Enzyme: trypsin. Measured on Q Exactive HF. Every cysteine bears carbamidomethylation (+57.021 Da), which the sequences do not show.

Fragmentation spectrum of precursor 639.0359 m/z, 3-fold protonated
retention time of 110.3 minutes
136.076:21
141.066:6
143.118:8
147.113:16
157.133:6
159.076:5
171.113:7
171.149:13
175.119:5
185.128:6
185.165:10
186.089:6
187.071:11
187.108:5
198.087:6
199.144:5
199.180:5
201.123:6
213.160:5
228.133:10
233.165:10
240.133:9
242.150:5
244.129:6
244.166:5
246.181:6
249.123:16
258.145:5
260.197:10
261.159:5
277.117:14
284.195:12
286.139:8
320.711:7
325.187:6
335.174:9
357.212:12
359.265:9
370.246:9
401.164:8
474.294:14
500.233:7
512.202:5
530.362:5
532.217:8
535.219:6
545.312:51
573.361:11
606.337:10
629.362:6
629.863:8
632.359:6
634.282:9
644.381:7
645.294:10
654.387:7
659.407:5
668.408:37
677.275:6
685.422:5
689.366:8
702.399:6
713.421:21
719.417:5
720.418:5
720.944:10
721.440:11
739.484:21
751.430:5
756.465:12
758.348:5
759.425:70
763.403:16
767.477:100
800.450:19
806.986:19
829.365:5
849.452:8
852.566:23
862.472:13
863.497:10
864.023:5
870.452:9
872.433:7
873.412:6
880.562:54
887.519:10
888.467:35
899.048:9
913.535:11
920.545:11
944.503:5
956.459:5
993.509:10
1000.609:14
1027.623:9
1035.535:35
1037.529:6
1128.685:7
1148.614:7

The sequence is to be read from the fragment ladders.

A precursor at m/z 639.0359 with charge 3+ means a neutral mass of 1914.086 Da.

y series, reading in from the C-terminus, initial value water plus a proton (19.018):
y1 147.113: +128.095 = K
y2 260.197: +113.084 = L/I
y3 359.265: +99.068 = V
y4 474.294: +115.029 = D
y5 573.361: +99.067 = V
y6 702.399: +129.038 = E
y7 759.425: +57.026 = G
y8 888.467: +129.042 = E
y9 1035.535: +147.068 = F
y10 1148.614: +113.079 = L/I
Between the last y ion and the whole peptide (MH+): 766.48 = a gap (residues unknown)

b-ion ladder, read starting at the N-terminus, from a single proton (1.007):
b 668.408: +667.401 = a gap (residues unknown)
b 767.477: +99.069 = V
b 880.562: +113.085 = L/I
b 1027.623: +147.061 = F

These singly charged ions give only part of the sequence: <667.401>VLFEGEVDVLK. Any L could be I.

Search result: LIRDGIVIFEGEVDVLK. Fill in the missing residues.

LIRDGI accounts for the 667.401 gap (calc. 667.402).
The peptide's calculated mass is 1914.083 Da.

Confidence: 99%
Labelled peaks:
- 147.11: y1
- 199.18: a2
- 260.20: y2
- 286.14: internal-DGI
- 359.27: y3
- 401.16: internal-GEVD
- 474.29: y4
- 573.36: y5
- 668.41: b6
- 702.40: y6
- 739.48: a7
- 759.43: y7
- 767.48: b7
- 852.57: a8
- 870.45: y8-H2O
- 880.56: b8
- 888.47: y8
- 1027.62: b9
- 1035.54: y9
- 1148.61: y10
Likely also present: GLLMVMSGIEVK, charge 2, m/z 638.85; its peaks: b2 171.11, y2 246.18, b3 284.20, y6 632.36, y7 763.40, y8 862.47, y9 993.51